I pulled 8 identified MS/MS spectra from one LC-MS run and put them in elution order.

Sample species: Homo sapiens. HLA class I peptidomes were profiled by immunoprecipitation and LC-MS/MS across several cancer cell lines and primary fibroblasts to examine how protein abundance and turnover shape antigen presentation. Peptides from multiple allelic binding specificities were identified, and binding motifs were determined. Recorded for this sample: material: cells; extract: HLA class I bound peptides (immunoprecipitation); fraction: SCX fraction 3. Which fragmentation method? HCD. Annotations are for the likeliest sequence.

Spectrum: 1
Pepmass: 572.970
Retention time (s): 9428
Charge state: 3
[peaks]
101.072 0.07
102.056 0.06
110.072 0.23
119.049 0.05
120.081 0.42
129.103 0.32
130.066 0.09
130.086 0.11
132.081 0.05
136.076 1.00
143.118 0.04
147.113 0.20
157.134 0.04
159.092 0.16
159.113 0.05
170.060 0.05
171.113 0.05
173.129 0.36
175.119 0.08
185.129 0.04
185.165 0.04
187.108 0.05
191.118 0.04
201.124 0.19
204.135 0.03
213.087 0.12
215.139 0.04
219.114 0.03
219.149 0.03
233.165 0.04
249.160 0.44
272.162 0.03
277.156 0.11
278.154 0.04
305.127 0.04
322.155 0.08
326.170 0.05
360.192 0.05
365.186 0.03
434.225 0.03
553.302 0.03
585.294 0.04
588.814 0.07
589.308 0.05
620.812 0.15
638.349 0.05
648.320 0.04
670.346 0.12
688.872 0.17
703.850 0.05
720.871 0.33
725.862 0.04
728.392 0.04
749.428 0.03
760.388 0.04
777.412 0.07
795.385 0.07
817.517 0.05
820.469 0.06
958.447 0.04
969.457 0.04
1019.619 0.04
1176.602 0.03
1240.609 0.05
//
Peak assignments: 120.081 is immonium F | 129.103 is y1-H2O | 130.086 is y1-NH3 | 136.076 is immonium Y | 143.118 is VA-CO internal | 147.113 is y1 | 171.113 is VA internal | 173.129 is TV-CO internal | 201.124 is TV internal | 215.139 is LT internal | 249.160 is a2 | 272.162 is TVA internal | 277.156 is b2 | 278.154 is y2 | 360.192 is b3-H2O | 365.186 is y3 | 585.294 is y10^2+ | 588.814 is y11-CH4SO^2+ | 620.812 is y11^2+ | 638.349 is y12-CH4SO^2+ | 670.346 is y12^2+ | 688.872 is y13-CH4SO^2+ | 720.871 is y13^2+ | 777.412 is y14^2+ | 969.457 is y8 | 1240.609 is y11
Best hit: YLTVATVFRGPM(+15.99)SMK [90%]
Molecular formula: C77H125N19O21S2
Share of listed intensity explained: 67%
Residues the ladder does not order: T6-V7, F8-M12

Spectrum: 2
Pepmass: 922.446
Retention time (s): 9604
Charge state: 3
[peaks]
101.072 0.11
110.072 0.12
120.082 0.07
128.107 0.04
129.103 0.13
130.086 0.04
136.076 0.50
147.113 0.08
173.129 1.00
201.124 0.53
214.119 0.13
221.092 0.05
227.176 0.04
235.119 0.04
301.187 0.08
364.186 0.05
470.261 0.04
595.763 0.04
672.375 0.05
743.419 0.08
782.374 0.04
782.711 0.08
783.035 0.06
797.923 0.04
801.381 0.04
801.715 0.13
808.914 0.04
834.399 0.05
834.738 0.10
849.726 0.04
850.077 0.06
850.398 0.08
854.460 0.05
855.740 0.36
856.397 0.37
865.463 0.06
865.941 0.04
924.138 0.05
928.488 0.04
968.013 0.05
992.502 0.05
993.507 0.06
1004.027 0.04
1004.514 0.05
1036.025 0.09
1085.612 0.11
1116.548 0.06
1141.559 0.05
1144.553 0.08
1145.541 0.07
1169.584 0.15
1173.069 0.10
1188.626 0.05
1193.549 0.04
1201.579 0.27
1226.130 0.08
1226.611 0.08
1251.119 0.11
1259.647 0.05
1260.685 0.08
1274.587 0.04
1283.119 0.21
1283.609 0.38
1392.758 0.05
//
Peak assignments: 101.072 is immonium Q | 110.072 is immonium H | 129.103 is y1-H2O | 130.086 is y1-NH3 | 136.076 is immonium Y | 147.113 is y1 | 173.129 is a2 | 201.124 is b2 | 221.092 is YG internal | 301.187 is y3 | 364.186 is b3 | 672.375 is y6 | 743.419 is y7 | 797.923 is y15^2+ | 801.381 is y23^3+ | 854.460 is y16^2+ | 855.740 is y24^3+ | 992.502 is y18^2+ | 1004.027 is y19-CH4SO^2+ | 1036.025 is y19^2+ | 1085.612 is y10 | 1144.553 is y21^2+ | 1173.069 is y22^2+ | 1201.579 is y23^2+ | 1274.587 is y24-NH3^2+ | 1283.119 is y24^2+ | 1392.758 is y13
Best hit: TVYGGGC(+57.02)SEM(+15.99)LMAHAVTQLANRTPGK [90%]; TVYGGGC(+57.02)SEMLM(+15.99)AHAVTQLANRTPGK [5%]
Molecular formula: C115H189N35O38S3
Share of listed intensity explained: 59%
Residues the ladder does not order: T1-V2, G6-C7, E9-M10, M12-A13, H14-V16, T17-L19, N21-T23, P24-G25

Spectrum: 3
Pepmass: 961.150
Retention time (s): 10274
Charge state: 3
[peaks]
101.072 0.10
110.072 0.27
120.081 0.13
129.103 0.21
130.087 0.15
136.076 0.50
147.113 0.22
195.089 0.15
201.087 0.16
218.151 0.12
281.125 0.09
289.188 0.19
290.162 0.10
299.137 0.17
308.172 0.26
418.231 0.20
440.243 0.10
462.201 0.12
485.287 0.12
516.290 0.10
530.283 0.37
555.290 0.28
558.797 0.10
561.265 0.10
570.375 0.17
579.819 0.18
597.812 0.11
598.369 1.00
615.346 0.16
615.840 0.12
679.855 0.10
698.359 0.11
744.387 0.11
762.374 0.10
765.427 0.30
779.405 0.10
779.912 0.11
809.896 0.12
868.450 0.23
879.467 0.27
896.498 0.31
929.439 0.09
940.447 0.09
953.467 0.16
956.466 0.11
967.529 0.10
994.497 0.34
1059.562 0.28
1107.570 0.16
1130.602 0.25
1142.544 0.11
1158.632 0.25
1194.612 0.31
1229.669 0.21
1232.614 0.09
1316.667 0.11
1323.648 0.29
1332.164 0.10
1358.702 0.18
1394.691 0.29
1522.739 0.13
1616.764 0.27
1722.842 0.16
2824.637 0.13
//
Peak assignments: 110.072 is immonium H | 129.103 is y1-H2O | 130.087 is y1-NH3 | 136.076 is immonium Y | 147.113 is y1 | 201.087 is AE internal | 218.151 is y2 | 281.125 is PSN-H2O internal | 289.188 is y3 | 299.137 is PSN internal | 418.231 is y4 | 440.243 is y8^2+ | 462.201 is PSNY internal | 485.287 is b5 | 530.283 is b10^2+ | 555.290 is y5 | 561.265 is PSNYV internal | 570.375 is a6 | 579.819 is b11^2+ | 597.812 is y11^2+ | 598.369 is b6 | 679.855 is b13^2+ | 744.387 is b14^2+ | 762.374 is y14^2+ | 765.427 is y7 | 879.467 is y8 | 896.498 is b9 | 994.497 is y9 | 1059.562 is b10 | 1142.544 is y21^2+ | 1158.632 is b11 | 1194.612 is y11 | 1229.669 is b12 | 1232.614 is b23^2+ | 1323.648 is y12 | 1358.702 is b13 | 1394.691 is y13
Best hit: GRTGLIPSNYVAEQ(+0.98)AESIDNPLHEAAK [98%]
Molecular formula: C124H197N35O44
Share of listed intensity explained: 69%
Residues the ladder does not order: G1-L5, P7-N9, S17-I18, P21-L22

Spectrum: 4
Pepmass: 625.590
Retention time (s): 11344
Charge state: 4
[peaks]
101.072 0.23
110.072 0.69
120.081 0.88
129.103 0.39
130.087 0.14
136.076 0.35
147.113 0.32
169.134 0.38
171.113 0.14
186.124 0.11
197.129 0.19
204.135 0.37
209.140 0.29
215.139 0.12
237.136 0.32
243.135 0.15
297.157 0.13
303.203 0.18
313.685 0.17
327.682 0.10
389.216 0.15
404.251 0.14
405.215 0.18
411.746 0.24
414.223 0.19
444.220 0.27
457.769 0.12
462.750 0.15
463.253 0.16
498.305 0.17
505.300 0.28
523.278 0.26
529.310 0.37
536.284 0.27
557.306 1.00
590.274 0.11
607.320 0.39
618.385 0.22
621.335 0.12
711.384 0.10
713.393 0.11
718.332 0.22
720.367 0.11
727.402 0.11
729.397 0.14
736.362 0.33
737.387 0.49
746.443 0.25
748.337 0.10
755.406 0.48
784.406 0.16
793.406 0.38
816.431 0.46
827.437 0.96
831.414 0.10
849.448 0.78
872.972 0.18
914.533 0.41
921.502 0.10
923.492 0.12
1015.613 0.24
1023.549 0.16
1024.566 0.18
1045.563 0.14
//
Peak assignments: 101.072 is immonium Q | 110.072 is immonium H | 120.081 is immonium F | 129.103 is y1-H2O | 130.087 is y1-NH3 | 147.113 is y1 | 171.113 is LG internal | 186.124 is y2-H2O | 197.129 is TL-H2O internal | 204.135 is y2 | 215.139 is TL internal | 297.157 is QPA internal | 303.203 is y3 | 327.682 is b6^2+ | 404.251 is y4 | 444.220 is b4 | 457.769 is y9^2+ | 505.300 is y5 | 529.310 is a5 | 557.306 is b5 | 618.385 is y6 | 621.335 is prec-NH3^4+ | 746.443 is y7 | 755.406 is b7 | 784.406 is b14-H2O^2+ | 793.406 is b14^2+ | 816.431 is y15^2+ | 872.972 is y16^2+ | 914.533 is y9 | 923.492 is y17^2+
Best hit: ERASLPTLGFTHFQPAQLTTVGK [99%]
Molecular formula: C113H179N31O33
Share of listed intensity explained: 52%
Residues the ladder does not order: E1-S4, G9-Q14, P15-A16
Probable co-eluting peptide: DRLLQSNPVLEAFGNAK (3+), giving 389.216 is y4 | 498.305 is b4 | 536.284 is y5 | 607.320 is y6 | 713.393 is b6 | 736.362 is y7 | 827.437 is b7 | 849.448 is y8 | 1045.563 is y10

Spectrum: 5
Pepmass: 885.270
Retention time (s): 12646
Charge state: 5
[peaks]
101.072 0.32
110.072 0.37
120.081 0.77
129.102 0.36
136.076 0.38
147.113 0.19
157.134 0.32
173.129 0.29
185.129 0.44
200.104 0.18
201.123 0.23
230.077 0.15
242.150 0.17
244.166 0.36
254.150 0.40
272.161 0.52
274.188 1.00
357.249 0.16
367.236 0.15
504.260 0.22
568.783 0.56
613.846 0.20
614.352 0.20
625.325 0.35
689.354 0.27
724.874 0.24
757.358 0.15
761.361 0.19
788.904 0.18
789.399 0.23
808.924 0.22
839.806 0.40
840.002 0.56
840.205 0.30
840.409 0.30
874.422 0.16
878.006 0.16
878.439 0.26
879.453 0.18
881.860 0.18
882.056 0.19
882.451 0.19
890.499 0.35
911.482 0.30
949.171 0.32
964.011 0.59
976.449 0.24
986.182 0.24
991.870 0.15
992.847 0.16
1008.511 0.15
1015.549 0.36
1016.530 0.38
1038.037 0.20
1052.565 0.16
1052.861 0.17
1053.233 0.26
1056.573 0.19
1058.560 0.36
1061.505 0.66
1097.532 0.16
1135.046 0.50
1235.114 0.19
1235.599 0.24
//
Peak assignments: 101.072 is immonium Q | 110.072 is immonium H | 274.188 is y2 | 504.260 is b8^2+ | 568.783 is b9^2+ | 613.846 is y11^2+ | 614.352 is y11^2+ isotope | 625.325 is b10^2+ | 689.354 is b11^2+ | 724.874 is b12^2+ | 788.904 is b13^2+ | 789.399 is b13^2+ isotope | 879.453 is b7 | 911.482 is y24^3+ | 949.171 is y25^3+ | 991.870 is y26^3+ | 1015.549 is y27^3+ | 1038.037 is b17^2+
Best hit: KLHEEEIQELQAQIQEQHVQIDVDVSKPDLTAALRDVR at M+1 [85%]; something else [15%]
Molecular formula: C190H314N56O65
Share of listed intensity explained: 30%
Residues the ladder does not order: K1-I7, Q15-Q17, H18-K27, P28-D36, V37-R38

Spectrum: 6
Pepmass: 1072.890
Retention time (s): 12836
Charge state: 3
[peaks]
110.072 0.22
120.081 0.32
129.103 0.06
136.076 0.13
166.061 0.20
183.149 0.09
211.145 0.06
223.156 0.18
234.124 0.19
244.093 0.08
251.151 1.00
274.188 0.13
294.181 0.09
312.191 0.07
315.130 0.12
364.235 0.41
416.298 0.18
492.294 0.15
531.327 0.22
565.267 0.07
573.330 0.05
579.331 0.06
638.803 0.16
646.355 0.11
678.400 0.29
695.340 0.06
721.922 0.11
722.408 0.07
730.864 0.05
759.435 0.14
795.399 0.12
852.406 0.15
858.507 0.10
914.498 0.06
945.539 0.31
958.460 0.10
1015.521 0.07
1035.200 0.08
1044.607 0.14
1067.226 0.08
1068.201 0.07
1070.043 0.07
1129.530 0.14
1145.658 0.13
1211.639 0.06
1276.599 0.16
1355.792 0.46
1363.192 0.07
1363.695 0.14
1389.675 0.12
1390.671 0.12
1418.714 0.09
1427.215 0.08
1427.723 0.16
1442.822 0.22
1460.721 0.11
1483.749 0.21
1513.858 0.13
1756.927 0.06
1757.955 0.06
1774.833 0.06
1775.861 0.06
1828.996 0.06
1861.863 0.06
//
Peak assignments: 110.072 is immonium H | 120.081 is immonium F | 129.103 is y1-H2O | 136.076 is immonium Y | 183.149 is PL-CO internal | 211.145 is PL internal | 223.156 is a2 | 244.093 is NE internal | 251.151 is b2 | 294.181 is PLT-H2O internal | 312.191 is PLT internal | 315.130 is ANE internal | 364.235 is b3 | 416.298 is y3 | 492.294 is b4 | 531.327 is y4 | 565.267 is b10^2+ | 573.330 is y10^2+ | 579.331 is b5 | 638.803 is b11^2+ | 646.355 is y5 | 678.400 is y12^2+ | 695.340 is b12^2+ | 721.922 is y13^2+ | 730.864 is b13^2+ | 759.435 is y6 | 795.399 is b7 | 852.406 is b15^2+ | 858.507 is y7 | 914.498 is y17^2+ | 945.539 is y8 | 958.460 is b8 | 1035.200 is y28^3+ | 1044.607 is y9 | 1067.226 is prec-NH3^3+ | 1129.530 is b10 | 1145.658 is y10 | 1211.639 is y22^2+ | 1276.599 is b11 | 1355.792 is y12 | 1363.192 is y25^2+ | 1363.695 is y25^2+ isotope | 1389.675 is b12 | 1390.671 is b12 isotope | 1418.714 is y26-NH3^2+ | 1427.215 is y26^2+ | 1427.723 is y26^2+ isotope | 1442.822 is y13 | 1460.721 is b13 | 1483.749 is y27^2+ | 1513.858 is y14 | 1774.833 is b16 | 1861.863 is b17
Best hit: LHLQSTDYGNFLANEASPLTVSVIDDRLK [99%]
Molecular formula: C142H226N38O47
Share of listed intensity explained: 89%
Residues the ladder does not order: T6-D7, G9-N10, N14-E15, P18-L19, R27-K29

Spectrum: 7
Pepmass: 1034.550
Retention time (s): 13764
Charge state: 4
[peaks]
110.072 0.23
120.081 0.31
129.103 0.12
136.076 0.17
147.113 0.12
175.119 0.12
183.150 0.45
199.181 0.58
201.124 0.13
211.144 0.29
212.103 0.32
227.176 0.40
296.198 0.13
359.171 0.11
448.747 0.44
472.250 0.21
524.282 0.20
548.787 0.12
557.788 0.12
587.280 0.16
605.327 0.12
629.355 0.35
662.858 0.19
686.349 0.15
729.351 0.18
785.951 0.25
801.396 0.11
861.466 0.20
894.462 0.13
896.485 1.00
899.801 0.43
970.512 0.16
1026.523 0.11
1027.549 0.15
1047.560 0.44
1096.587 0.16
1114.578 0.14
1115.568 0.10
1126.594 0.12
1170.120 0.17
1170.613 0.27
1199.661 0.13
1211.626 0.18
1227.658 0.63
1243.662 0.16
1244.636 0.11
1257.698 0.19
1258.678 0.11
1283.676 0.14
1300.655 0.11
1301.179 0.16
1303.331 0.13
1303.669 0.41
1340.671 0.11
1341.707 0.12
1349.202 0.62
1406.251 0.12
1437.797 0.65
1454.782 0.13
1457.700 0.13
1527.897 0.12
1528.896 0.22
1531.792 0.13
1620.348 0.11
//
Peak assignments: 110.072 is immonium H | 120.081 is immonium F | 129.103 is y1-H2O | 147.113 is y1 | 183.150 is LP-CO internal | 199.181 is a2 | 201.124 is IS internal | 211.144 is LP internal | 212.103 is PN internal | 227.176 is b2 | 359.171 is PNF internal | 448.747 is y8^2+ | 472.250 is y4 | 548.787 is b10-H2O^2+ | 557.788 is b10^2+ | 587.280 is y5 | 605.327 is b11-H2O^2+ | 662.858 is b12^2+ | 686.349 is y6 | 896.485 is y8 | 899.801 is y24^3+ | 1027.549 is b9 | 1096.587 is y10 | 1114.578 is b10 | 1126.594 is y20^2+ | 1170.120 is y21^2+ | 1170.613 is y21^2+ isotope | 1199.661 is a11 | 1211.626 is y11 | 1227.658 is b11 | 1243.662 is y22^2+ | 1300.655 is y23^2+ | 1303.331 is y35^3+ | 1303.669 is y35^3+ isotope | 1340.671 is y24-NH3^2+ | 1349.202 is y24^2+ | 1437.797 is b13
Best hit: LLEGEESRISLPLPNFSSLNLRETNLDSLPLVDTHSK at M+1 [85%]; LLEGEESRISLPLPN(+0.98)FSSLNLRETNLDSLPLVDTHSK [5%]
Molecular formula: C181H297N49O61
Share of listed intensity explained: 69%
Residues the ladder does not order: E3-I9, S18-L26, S28-L29, P30-L31, T34-S36

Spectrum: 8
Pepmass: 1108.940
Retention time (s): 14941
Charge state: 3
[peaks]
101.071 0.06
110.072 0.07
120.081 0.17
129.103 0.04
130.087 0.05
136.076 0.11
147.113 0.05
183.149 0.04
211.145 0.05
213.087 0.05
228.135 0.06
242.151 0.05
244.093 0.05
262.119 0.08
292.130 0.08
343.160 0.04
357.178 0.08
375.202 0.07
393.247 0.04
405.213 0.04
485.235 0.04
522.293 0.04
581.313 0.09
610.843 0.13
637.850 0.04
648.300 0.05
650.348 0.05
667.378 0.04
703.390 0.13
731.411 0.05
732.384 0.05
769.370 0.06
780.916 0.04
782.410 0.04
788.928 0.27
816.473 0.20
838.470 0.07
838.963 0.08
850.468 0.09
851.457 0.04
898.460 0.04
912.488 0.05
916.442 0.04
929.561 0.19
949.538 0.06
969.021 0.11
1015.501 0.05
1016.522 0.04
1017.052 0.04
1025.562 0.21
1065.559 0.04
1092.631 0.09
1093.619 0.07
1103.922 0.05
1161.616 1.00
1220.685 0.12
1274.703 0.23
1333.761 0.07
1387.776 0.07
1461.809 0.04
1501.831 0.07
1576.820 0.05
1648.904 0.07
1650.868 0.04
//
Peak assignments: 101.071 is immonium Q | 110.072 is immonium H | 120.081 is immonium F | 129.103 is y1-H2O | 130.087 is y1-NH3 | 136.076 is immonium Y | 147.113 is y1 | 183.149 is a2 | 211.145 is b2 | 213.087 is PD internal | 228.135 is IN internal | 242.151 is QI internal | 244.093 is QD internal | 262.119 is FN internal | 292.130 is YQ internal | 343.160 is QDV internal | 357.178 is LQD internal | 375.202 is FNL internal | 393.247 is y3 | 405.213 is IYQ internal | 485.235 is QLQD internal | 522.293 is y4 | 581.313 is y10^2+ | 610.843 is b10^2+ | 637.850 is y11^2+ | 650.348 is y5 | 667.378 is b11^2+ | 703.390 is b6 | 731.411 is b12^2+ | 788.928 is b13^2+ | 816.473 is b7 | 838.470 is b14^2+ | 850.468 is y7 | 929.561 is b8 | 949.538 is y8 | 969.021 is b16^2+ | 1017.052 is b17-NH3^2+ | 1025.562 is b17^2+ | 1092.631 is b9 | 1161.616 is y10 | 1220.685 is b10 | 1274.703 is y11 | 1333.761 is b11 | 1387.776 is y12 | 1461.809 is b12 | 1501.831 is y13 | 1648.904 is y14
Best hit: LPINHQIIYQLQDVFNLLPDVSLQEFVK at M+1 [90%]
Molecular formula: C156H243N37O43
Share of listed intensity explained: 86%
Residues the ladder does not order: L1-P2, I3-Q6, P19-D20, S22-L23, F26-V27